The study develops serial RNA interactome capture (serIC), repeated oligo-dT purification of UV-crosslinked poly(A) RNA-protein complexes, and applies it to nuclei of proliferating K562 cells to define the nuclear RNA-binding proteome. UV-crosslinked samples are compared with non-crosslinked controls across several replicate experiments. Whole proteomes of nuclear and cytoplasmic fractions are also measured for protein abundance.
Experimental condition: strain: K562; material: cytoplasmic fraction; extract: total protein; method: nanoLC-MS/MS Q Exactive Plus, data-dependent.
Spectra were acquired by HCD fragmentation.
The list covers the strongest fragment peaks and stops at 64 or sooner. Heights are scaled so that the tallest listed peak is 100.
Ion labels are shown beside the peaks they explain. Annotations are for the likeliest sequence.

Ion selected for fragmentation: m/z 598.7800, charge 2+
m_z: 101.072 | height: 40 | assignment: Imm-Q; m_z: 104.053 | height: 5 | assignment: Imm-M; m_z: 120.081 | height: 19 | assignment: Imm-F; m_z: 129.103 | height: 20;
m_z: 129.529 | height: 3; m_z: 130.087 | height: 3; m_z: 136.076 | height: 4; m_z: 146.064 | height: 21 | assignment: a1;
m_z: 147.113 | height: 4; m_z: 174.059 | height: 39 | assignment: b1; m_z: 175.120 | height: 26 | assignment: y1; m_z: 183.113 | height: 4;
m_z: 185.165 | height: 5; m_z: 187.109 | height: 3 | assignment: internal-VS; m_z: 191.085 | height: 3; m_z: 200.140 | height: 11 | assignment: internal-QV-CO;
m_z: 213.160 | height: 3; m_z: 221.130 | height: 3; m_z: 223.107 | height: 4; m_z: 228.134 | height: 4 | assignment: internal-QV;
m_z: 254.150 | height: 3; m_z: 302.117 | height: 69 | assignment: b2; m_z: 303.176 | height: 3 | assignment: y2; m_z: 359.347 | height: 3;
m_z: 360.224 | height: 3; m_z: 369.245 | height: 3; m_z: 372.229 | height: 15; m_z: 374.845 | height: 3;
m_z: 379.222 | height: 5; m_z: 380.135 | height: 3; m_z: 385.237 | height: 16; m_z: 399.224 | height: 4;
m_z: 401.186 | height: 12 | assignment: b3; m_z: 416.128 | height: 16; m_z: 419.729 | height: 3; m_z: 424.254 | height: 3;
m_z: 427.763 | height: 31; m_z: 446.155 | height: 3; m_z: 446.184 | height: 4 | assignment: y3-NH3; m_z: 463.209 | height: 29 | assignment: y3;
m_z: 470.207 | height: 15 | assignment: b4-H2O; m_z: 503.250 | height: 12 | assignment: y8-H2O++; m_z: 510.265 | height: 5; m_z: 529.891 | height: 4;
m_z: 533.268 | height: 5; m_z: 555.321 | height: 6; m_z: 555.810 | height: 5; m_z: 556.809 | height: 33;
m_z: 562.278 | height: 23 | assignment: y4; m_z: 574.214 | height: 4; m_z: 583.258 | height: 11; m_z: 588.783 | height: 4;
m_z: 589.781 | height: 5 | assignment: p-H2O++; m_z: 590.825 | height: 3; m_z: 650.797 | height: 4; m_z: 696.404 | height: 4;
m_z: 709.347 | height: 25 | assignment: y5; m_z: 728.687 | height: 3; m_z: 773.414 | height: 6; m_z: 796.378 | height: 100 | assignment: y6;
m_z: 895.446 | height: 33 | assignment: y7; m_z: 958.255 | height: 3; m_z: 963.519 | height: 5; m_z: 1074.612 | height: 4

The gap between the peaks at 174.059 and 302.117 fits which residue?
With a residue mass of 128.059, glutamine (Q) matches the gap of 128.058.

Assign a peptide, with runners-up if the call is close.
{"(ac)-MQVSFVC(cam)QR": 0.99}